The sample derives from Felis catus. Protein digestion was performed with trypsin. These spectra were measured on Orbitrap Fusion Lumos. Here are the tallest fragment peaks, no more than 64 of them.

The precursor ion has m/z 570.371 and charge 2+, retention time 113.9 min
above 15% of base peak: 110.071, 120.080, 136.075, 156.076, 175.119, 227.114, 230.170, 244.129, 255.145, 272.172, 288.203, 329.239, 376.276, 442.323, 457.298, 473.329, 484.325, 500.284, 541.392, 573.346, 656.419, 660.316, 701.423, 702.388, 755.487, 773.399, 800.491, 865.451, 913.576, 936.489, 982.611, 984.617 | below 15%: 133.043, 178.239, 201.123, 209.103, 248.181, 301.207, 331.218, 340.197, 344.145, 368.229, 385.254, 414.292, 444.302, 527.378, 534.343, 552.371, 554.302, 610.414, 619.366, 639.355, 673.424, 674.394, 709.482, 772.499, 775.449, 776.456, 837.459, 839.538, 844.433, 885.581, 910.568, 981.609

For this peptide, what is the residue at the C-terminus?
Arginine [R].

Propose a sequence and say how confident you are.
(+229.16)-ALLEVPLR
How sure: 99%

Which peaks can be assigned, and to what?
  288.203 y2
  230.170 tag ion
  656.419 b4
  175.119 y1
  755.487 b5
  484.325 y4
  527.378 b3
  368.229 y3-NH3
  301.207 b1
  839.538 y7
  414.292 b2
  385.254 y3

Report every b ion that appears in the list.
b1, b2, b3, b4 and b5.